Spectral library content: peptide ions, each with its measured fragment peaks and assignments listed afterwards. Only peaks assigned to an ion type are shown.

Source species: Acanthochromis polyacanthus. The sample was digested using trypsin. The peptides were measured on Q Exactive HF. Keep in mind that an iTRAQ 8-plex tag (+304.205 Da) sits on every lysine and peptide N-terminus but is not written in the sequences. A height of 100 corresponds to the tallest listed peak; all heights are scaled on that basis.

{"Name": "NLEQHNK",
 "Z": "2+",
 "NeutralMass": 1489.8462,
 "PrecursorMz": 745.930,
 "mz": [110.072, 305.210, 419.253, 451.316, 504.344, 532.337, 565.360, 644.352, 661.379, 702.417, 737.412, 789.437, 813.456, 830.482, 898.500, 926.498, 959.517, 1040.543],
 "intensity": [33, 34, 100, 48, 24, 38, 50, 13, 65, 31, 19, 54, 14, 16, 16, 27, 14, 24],
 "label": ["imm(H)", "cleaved tag", "b1", "y1", "a2", "b2", "y2", "b3-NH3", "b3", "y3", "p-NH3^2", "b4", "y4-NH3", "y4", "a5", "b5", "y5", "b6"]}
Assignment confidence: confident

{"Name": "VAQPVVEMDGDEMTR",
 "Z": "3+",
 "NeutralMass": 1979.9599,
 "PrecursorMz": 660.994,
 "mz": [101.071, 102.055, 104.053, 112.087, 158.093, 169.133, 175.119, 197.129, 200.104, 201.123, 229.118, 258.156, 296.197, 305.210, 376.284, 404.279, 425.240, 475.317, 518.239, 536.248, 575.382, 603.374, 690.290, 708.300, 771.503, 799.491, 805.313, 823.327, 936.346, 954.362, 1065.393, 1083.405, 1164.461, 1182.468],
 "intensity": [17, 6, 8, 6, 3, 63, 15, 21, 12, 5, 8, 91, 7, 10, 7, 46, 2, 36, 7, 11, 8, 100, 10, 14, 2, 15, 6, 11, 3, 8, 6, 9, 8, 11],
 "label": ["imm(Q)", "imm(E)", "imm(M)", "imm(R-NH3)", "y1-NH3", "internal PV-CO", "y1", "internal PV", "internal AQ", "internal VE-CO", "internal VE", "y2-H2O", "internal PVV", "cleaved tag", "a1", "b1", "internal PVVE", "b2", "y4-H2O", "y4", "a3", "b3", "y6-H2O", "y6", "a5", "b5", "y7-H2O", "y7", "y8-H2O", "y8", "y9-H2O", "y9", "y10-H2O", "y10"]}
Assignment confidence: confident

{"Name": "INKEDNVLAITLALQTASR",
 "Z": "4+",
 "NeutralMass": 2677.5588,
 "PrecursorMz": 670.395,
 "mz": [102.055, 175.119, 262.151, 305.210, 333.187, 418.294, 434.235, 562.288, 675.375, 711.411, 746.417, 767.957, 803.471, 859.494, 960.551],
 "intensity": [50, 93, 38, 100, 32, 56, 53, 81, 85, 35, 100, 34, 42, 40, 47],
 "label": ["imm(E)", "y1", "y2", "cleaved tag", "y3", "b1", "y4", "y5", "y6", "b7^2", "y7", "b8^2", "b9^2", "y8", "y9"]}
Assignment confidence: confident

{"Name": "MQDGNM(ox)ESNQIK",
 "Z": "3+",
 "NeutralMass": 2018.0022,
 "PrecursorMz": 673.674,
 "mz": [101.071, 102.055, 305.210, 436.250, 451.316, 564.306, 564.400, 679.332, 736.355, 806.503, 850.401, 893.534],
 "intensity": [9, 5, 34, 37, 100, 19, 31, 15, 10, 4, 24, 4],
 "label": ["imm(Q)", "imm(E)", "cleaved tag", "b1", "y1", "b2", "y2", "b3", "b4", "y4", "b5", "y5"]}
Assignment confidence: confident

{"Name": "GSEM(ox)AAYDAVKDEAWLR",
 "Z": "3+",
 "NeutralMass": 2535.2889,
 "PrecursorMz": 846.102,
 "mz": [112.087, 136.076, 159.091, 175.119, 288.203, 305.210, 362.232, 449.264, 474.280, 545.320, 550.310, 578.305, 656.355, 661.347, 674.362, 696.404, 725.346, 732.384, 789.386, 796.382, 803.423, 824.771, 825.107, 867.422, 1081.510, 1116.562, 1145.505, 1221.688, 1506.811],
 "intensity": [9, 43, 12, 100, 22, 46, 27, 13, 11, 32, 5, 28, 6, 10, 60, 15, 5, 15, 28, 18, 17, 14, 24, 14, 27, 15, 14, 11, 5],
 "label": ["imm(R-NH3)", "imm(Y)", "imm(W)", "y1", "y2", "cleaved tag", "b1", "b2", "y3", "y4", "a3", "b3", "y5-H2O", "b4-CH4SO", "y5", "y9^2", "b4", "b5-CH4SO", "y6", "b5", "b6-CH4SO", "p-CH4SO^3", "p-CH4SO^3 13C", "b6", "b8-CH4SO", "b15-NH3^2", "b8", "y7", "y10"]}
Assignment confidence: confident